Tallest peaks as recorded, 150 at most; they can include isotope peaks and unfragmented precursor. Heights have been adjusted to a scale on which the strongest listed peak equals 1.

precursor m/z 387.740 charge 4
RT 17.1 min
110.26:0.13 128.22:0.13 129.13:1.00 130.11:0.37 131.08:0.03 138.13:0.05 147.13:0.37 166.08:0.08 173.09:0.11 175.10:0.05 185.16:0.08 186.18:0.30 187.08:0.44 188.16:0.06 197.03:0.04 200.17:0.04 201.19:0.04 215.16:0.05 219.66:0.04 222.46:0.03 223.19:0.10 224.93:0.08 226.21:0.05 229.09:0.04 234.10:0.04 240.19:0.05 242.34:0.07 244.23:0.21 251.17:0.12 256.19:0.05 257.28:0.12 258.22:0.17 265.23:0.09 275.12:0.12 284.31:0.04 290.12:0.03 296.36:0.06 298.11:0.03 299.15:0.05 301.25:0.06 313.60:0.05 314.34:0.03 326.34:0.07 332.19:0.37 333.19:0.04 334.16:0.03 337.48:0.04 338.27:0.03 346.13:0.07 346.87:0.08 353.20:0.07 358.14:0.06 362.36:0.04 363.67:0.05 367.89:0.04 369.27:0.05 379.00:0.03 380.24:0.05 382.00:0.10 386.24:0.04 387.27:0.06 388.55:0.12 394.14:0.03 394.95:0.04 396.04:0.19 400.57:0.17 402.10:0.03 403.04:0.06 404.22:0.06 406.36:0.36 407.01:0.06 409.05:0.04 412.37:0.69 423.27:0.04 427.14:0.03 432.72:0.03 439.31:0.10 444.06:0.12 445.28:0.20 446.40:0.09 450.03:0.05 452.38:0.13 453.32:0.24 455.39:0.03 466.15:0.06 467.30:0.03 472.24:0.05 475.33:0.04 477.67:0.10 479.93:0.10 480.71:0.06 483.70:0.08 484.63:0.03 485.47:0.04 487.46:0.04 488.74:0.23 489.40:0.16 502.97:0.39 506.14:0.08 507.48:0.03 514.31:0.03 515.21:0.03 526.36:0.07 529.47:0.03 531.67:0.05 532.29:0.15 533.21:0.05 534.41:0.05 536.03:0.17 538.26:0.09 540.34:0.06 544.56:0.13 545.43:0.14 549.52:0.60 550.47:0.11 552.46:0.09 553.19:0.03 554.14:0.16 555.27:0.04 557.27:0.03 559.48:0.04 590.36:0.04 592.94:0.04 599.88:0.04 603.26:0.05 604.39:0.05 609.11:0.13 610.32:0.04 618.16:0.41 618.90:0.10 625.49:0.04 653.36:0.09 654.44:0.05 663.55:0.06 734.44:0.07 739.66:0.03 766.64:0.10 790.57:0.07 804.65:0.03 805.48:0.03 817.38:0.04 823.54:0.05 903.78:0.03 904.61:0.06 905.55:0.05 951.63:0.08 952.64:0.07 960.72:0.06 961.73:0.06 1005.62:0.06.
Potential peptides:
* VTIHSGRPGVVIGKK, 99%
PTMs: none; Elemental formula: C69H122N22O18; Theoretical neutral mass: 1546.9307 Da; Cleavages seen: 11 of 14; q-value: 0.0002; Protein match: Small ribosomal subunit protein uS3 (rpsC, A0A1S1P4Z3); Residues: 66-80; Species: Methylorubrum extorquens; Order taken from the database: G6-G9
Annotated peaks: 147.13: y(1); 275.12: y(2); 332.19: y(3); 445.28: y(4); 223.19: y(4)²⁺; 549.52: y(11)²⁺; 618.16: y(12)²⁺; 412.37: y(12)³⁺; 483.70: y(14)³⁺; 201.19: b(2); 538.26: b(5); 453.32: b(9)²⁺; 502.97: b(10)²⁺; 552.46: b(11)²⁺; 406.36: b(12)³⁺; 129.13: y(1)-H2O; 258.22: y(2)-NH3; 173.09: a(2); 477.67: y(9)²⁺ or y(14)-H2O³⁺; 609.11: b(12)²⁺ or y(12)-H2O²⁺; 110.26: immonium H

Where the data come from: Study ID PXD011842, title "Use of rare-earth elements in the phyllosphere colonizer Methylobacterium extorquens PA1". The origin of the sample is Methylorubrum extorquens PA1. The sample: strain: PA1; material: bacterial cells; setting: in planta (Arabidopsis thaliana phyllosphere). The proteins were cleaved with trypsin. The fragmentation method was HCD, and the measurements were made on Orbitrap Fusion. Fragment tolerance: 0.5 m/z.